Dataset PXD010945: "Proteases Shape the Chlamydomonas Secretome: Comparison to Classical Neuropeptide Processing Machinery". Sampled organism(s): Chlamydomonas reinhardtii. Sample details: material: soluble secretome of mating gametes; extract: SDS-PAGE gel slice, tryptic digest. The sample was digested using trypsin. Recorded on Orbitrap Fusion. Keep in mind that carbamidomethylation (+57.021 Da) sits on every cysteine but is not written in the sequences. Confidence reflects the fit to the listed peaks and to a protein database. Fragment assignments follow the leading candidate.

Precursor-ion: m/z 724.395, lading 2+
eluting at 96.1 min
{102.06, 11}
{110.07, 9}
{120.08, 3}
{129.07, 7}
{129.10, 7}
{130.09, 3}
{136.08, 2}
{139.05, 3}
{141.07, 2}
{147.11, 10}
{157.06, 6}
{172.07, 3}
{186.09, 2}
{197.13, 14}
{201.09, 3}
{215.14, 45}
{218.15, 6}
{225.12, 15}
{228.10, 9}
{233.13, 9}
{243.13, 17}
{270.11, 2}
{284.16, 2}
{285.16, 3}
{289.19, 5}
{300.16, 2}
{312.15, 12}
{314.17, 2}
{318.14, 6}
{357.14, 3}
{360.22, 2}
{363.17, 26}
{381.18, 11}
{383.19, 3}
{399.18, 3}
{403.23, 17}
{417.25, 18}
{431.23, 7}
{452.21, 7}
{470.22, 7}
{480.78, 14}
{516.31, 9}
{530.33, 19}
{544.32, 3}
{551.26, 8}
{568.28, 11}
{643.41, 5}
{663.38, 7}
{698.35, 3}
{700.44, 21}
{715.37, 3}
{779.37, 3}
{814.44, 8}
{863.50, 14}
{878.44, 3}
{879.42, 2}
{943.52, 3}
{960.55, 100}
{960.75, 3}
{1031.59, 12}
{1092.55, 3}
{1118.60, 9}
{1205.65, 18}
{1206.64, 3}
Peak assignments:
a1: 102.06
y1-H2O: 129.10
y1-NH3: 130.09
imm(Y): 136.08
y1: 147.11
internal-GN: 172.07
a2: 215.14
b2-H2O: 225.12
b2: 243.13
internal-LGN: 285.16
b3-H2O: 312.15
internal-PYG: 318.14
y3: 360.22
b4-H2O: 399.18
y4: 417.25
internal-PYGI: 431.23
b5-H2O: 470.22
y9^2: 480.78
y5: 530.33
internal-PYGIL: 544.32
y6: 643.41
y7: 700.44
y8: 863.50
y9-NH3: 943.52
y9: 960.55
y10: 1031.59
y12: 1205.65
Hits:
* ELSSAPYGILGNVK (prob. 0.99)
Formula: C65H106N16O21
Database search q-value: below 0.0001
Protein match: Isochorismatase-like domain-containing protein (CHLRE_17g706800v5, A8IRB7)
Protein positions: 71-84
Protein's organism: Chlamydomonas reinhardtii
Neutral mass: 1446.775 Da
Order taken from the database: E1-L2, N12-V13